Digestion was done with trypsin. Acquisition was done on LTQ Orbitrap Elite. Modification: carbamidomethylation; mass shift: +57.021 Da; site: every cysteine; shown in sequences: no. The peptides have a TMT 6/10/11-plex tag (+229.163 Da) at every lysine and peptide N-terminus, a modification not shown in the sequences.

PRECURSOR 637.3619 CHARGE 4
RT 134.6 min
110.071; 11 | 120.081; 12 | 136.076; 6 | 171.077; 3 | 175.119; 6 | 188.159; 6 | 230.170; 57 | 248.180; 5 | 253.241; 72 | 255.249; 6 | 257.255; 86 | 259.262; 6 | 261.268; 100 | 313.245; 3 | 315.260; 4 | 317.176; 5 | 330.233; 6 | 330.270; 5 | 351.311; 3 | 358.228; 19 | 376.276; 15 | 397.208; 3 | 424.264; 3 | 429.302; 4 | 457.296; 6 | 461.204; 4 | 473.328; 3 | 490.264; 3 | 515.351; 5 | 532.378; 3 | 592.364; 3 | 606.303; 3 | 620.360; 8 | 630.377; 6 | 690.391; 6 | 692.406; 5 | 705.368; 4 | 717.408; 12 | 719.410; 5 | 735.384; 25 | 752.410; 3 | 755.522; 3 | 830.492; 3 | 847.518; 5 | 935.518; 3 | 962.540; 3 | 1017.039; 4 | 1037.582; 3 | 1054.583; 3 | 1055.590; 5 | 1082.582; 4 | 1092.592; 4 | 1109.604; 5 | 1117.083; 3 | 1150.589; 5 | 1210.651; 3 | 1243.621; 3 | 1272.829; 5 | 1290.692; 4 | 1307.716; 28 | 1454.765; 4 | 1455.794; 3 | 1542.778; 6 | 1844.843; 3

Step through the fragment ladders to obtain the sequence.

A precursor at m/z 637.3619 with charge 4+ means a neutral mass of 2545.418 Da.

The y ions, taken from the C-terminus, build up from water plus a proton (19.018):
y1 376.276: +357.258 = K(+229.16)
y2 532.378: +156.102 = R
y(n) 847.518: +315.140 = a gap consistent with E + W
y(n) 962.540: +115.022 = D
y(n) 1109.604: +147.064 = F
y(n) 1210.651: +101.047 = T
y(n) 1307.716: +97.065 = P
y(n) 1454.765: +147.049 = F
Step from the final y ion to the whole peptide (MH+): 1091.66 = a gap that this step does not resolve

b series (read from the N-terminus; start 1.007, a proton):
b1 358.228: +357.221 = Q with the terminal +229.16
b2 457.296: +99.068 = V
b3 620.360: +163.064 = Y
b4 735.384: +115.024 = D

From b 735.384, y 1454.765 and the neutral mass: 357.28 = K(+229.16)

These steps get as far as QVYDKFPTFD{315.140}RK, leaving the gaps open.

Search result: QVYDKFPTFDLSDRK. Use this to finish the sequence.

315.140 = LSD (calculated 315.143)
Whole peptide: calculated 2545.415 Da, measured 2545.418.

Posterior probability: 99%
Fragment assignments: F immonium (120.081), Y immonium (136.076), cleaved tag (230.170), a1 (330.233), b1 (358.228), y1 (376.276), y5++ (424.264), a2 (429.302), b2 (457.296), internal-PTFD (461.204), y2-NH3 (515.351), y2 (532.378), a3 (592.364), b3 (620.360), y3-NH3 (630.377), y4-NH3 (717.408), b8++ (719.410), b4 (735.384), y5-NH3 (830.492), y5 (847.518), y6 (962.540), y7-NH3 (1092.592), y7 (1109.604), y8 (1210.651), y9-NH3 (1290.692), y9 (1307.716), y10 (1454.765)